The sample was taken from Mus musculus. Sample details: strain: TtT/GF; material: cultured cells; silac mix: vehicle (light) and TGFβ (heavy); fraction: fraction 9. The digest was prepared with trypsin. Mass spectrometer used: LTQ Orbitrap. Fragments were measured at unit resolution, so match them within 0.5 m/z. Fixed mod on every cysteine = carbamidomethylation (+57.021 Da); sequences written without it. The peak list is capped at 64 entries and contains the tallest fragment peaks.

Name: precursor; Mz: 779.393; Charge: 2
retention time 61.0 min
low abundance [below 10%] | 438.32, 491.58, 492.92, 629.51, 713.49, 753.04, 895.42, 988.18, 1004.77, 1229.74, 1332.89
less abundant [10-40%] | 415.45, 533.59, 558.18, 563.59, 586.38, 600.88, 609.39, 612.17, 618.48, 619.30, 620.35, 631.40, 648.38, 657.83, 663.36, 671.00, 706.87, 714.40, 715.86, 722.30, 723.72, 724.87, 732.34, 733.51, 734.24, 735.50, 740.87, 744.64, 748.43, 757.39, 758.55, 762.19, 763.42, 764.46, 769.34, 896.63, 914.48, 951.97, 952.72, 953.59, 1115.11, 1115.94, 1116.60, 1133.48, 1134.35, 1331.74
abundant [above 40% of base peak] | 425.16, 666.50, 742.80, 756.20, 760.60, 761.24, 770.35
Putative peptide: ILTDYGFEGHPFR[+6.0201] (99%)
Molecular formula: C67[13C]6H102N18O20; Share of listed intensity explained: 29%; Protein: NADH dehydrogenase [ubiquinone] iron-sulfur protein 3, mitochondrial (Ndufs3, Q9DCT2); Location: 186-198; Precursor neutral mass: 1556.771 Da; Residues the ladder does not order: T3-Y5, G9-H10, P11-R13
Matched peaks: 425.16 -> y3 | 619.30 -> y5 | 663.36 -> b6 | 666.50 -> y11^2 | 748.43 -> y6 | 770.35 -> p-H2O^2 | 895.42 -> y7 | 952.72 -> y8 | 953.59 -> y8 iso1 | 1133.48 -> b10 | 1134.35 -> b10 iso1 | 1331.74 -> y11 | 1332.89 -> y11 iso1